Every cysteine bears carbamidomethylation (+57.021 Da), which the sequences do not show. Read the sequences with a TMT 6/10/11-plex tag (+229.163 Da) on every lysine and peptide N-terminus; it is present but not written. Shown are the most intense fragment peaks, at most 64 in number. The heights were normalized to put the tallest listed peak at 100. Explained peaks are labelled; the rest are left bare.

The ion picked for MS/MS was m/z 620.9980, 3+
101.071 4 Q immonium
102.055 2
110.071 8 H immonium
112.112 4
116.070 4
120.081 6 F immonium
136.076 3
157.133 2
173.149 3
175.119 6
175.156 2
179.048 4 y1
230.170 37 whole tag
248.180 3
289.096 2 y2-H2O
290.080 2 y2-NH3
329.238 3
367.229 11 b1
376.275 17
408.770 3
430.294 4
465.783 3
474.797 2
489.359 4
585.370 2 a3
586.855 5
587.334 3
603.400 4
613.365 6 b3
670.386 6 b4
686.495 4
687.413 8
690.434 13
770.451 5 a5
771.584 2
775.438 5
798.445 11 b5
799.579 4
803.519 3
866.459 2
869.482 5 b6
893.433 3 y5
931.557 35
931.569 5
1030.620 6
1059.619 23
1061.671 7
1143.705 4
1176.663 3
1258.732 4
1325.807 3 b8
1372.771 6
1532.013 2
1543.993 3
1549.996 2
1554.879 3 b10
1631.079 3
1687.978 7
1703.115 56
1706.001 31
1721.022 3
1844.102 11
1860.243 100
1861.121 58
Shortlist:
#1 HVFGQAVKNDQC [90%]
PTMs: only the fixed ones
Molecular formula: C75[13C]8H131N21[15N]2O23S
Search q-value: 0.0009
Organism: Homo sapiens
Order not shown by the fragments: V2-F3, N9-D10

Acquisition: In terms of species, the sample is from Homo sapiens. Conditions of this sample: material: esophageal biopsy; multiplexed: Barrett's esophagus, paired adjacent normal and non-Barrett's control biopsies. The peptides result from digestion with trypsin. Data were collected on Q Exactive HF-X. Fragment m/z values are singly charged equivalents where a charge could be assigned, and as recorded otherwise.